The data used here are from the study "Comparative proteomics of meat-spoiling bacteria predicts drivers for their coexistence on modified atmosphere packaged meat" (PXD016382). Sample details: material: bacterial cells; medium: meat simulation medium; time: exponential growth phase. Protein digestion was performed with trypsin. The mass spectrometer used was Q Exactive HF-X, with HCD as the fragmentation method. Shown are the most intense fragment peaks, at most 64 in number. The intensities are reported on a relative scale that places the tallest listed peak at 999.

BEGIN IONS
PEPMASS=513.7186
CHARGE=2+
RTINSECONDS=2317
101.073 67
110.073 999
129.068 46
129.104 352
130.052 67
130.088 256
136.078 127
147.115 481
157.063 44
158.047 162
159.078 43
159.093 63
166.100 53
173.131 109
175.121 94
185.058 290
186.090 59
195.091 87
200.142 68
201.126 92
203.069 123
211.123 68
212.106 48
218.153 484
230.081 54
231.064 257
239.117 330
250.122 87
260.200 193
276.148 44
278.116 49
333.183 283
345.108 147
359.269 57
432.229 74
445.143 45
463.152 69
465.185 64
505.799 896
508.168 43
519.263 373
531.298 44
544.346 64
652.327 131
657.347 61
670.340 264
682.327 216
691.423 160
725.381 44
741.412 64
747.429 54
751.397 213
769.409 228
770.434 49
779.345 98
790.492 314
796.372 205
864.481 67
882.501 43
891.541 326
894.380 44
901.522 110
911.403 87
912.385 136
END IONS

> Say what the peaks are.
147.115: y1
218.153: y2
333.183: y3
519.263: y4
682.327: y5
796.372: y6
911.403: y7
231.064: b2
345.108: b3
129.104: y1-H2O
130.088: y1-NH3
200.142: y2-H2O
201.126: y2-NH3
779.345: y6-NH3
894.380: y7-NH3
203.069: a2
465.185: int YWD
136.078: immonium Y
159.093: immonium W

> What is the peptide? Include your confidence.
N(deam)DNYWDAK
How sure: strong, 95%

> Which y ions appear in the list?
y1, y2, y3, y4, y5, y6 and y7.